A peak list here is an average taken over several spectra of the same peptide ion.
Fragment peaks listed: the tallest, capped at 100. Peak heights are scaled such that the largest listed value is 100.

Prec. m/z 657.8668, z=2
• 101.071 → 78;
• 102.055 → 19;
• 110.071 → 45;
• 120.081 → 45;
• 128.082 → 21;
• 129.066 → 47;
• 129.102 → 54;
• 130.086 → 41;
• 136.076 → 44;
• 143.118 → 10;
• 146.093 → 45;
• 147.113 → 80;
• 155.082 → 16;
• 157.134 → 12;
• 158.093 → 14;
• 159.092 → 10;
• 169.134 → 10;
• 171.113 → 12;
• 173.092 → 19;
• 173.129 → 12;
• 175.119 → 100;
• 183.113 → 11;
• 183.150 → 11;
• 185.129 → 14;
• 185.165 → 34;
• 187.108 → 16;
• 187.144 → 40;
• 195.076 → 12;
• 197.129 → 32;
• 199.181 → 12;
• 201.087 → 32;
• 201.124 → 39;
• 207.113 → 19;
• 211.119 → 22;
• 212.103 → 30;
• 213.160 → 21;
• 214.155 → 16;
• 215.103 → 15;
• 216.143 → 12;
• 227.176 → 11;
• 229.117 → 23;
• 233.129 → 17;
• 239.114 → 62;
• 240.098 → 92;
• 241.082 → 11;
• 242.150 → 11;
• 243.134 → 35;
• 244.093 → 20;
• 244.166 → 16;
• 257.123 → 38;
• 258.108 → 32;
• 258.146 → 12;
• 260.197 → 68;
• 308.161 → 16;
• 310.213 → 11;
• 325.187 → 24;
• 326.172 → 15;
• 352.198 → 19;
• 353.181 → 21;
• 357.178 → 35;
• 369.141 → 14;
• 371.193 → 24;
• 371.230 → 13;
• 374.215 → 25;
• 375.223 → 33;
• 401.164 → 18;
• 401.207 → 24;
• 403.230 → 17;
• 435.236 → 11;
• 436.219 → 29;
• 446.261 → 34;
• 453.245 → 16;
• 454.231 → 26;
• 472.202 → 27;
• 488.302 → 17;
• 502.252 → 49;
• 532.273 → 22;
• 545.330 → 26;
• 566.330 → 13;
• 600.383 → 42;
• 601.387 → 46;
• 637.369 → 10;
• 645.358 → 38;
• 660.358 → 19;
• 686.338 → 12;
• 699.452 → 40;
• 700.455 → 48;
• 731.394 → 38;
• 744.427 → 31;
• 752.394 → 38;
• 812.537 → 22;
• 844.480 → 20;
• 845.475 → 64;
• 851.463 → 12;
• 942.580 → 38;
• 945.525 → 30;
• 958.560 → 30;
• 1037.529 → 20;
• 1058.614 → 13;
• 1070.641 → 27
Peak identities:
147.113 → y1 +K
260.197 → y2 +I
375.223 → y3 +D
446.261 → y4 +A
545.330 → y5 +V
660.358 → y6 +D
731.394 → y7 +A
844.480 → y8 +L
945.525 → y9 +T
1058.614 → y10 +I
257.123 → b2 +QQ
129.102 → y1-H2O
130.086 → y1-NH3
239.114 → b2-H2O
240.098 → b2-NH3
352.198 → b3-H2O
353.181 → b3-NH3
453.245 → b4-H2O
454.231 → b4-NH3
566.330 → b5-H2O
637.369 → b6-H2O
752.394 → b7-H2O
851.463 → b8-H2O
1037.529 → b10-H2O
101.071 → a1
357.178 → int ADVA
401.164 → int DVAD
401.207 → int TLAD
Peptide matches:
  QQITLADVADIK | confident, 99%
Calculated monoisotopic mass: 1313.7191 Da
Intensity explained: 35%
Cleavages seen: 10 of 11

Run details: The sample derives from Escherichia coli. Fragmentation technique: HCD.